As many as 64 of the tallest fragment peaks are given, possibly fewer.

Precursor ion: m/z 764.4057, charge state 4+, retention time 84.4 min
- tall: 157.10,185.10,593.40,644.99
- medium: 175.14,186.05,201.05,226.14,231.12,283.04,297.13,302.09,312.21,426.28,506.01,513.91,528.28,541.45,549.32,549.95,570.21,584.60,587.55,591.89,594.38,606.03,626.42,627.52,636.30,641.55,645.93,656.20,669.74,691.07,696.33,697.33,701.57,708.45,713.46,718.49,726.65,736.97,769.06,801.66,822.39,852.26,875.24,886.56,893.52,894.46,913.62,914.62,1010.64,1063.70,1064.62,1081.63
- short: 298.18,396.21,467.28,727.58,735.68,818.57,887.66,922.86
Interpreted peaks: y1 (175.14) | y2 (312.21) | y5 (593.40) | y6 (708.45) | y7 (822.39) | y8 (893.52) | y12++ (644.99) | y13++ (701.57) | y14++ (736.97) | y15++ (801.66) | y16++ (852.26) | b2 (185.10) | b5 (426.28) | b10 (1010.64) | b11++ (541.45) | b12++ (606.03) | b13++ (641.55) | y1-H2O or a2 (157.10) | y5 M+1 (594.38) | y8 M+1 (894.46)
Candidate: ALLGAGRIEEAEAATEALPQGLANDPAIHR - 0.99
Modified residues: none; Formula: C131H216N40O44; Error: +1.4 ppm; Intensity explained: 56%; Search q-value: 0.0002

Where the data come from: The study's record names Rhizobium sp. Leaf68 and Sphingomonas sp. Leaf257. Proteolytic enzyme: trypsin. MS instrument: Orbitrap Fusion | fragmentation: HCD. Fragment masses are of low resolution, good to about 0.5 m/z.